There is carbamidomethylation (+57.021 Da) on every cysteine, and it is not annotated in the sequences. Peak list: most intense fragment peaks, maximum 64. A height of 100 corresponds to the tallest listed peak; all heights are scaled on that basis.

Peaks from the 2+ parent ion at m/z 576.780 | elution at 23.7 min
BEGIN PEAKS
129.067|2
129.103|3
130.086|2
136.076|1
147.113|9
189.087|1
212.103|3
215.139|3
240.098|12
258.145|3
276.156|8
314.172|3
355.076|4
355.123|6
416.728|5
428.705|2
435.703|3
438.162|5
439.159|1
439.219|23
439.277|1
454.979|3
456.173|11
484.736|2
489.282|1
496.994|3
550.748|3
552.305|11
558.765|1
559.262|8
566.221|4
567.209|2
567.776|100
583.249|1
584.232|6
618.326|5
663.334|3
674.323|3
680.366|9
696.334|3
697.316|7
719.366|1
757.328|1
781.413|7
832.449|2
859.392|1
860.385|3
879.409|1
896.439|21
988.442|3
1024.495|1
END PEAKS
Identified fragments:
ion	m/z
y1 +K	147.113
y2 +E	276.156
y3 +Y	439.219
y4 +I	552.305
y5 +Q	680.366
y6 +T	781.413
y7 +D	896.439
y8 +Q	1024.495
y1-H2O	129.103
y1-NH3	130.086
y2-H2O	258.145
y5-NH3	663.334
y7-NH3	879.409
b2-NH3	240.098
b3-NH3	355.123
b4-NH3	456.173
b5-H2O	583.249
b5-NH3	584.232
b6-H2O	696.334
b6-NH3	697.316
b7-H2O	859.392
b7-NH3	860.385
b8-H2O	988.442
precursor-H2O++	567.776
Y immonium	136.076
Shortlist: {"QQDTQIYEK": "very strong"}
Formula: C49H77N13O19 | Theoretical neutral mass: 1151.5459 Da | Intensity explained: 78% | Backbone bonds with an ion: 8 of 8 | Protein match: DNA replication licensing factor MCM3 (MCM3, P25205)

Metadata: Species of origin: Homo sapiens. Fragmentation mode: HCD.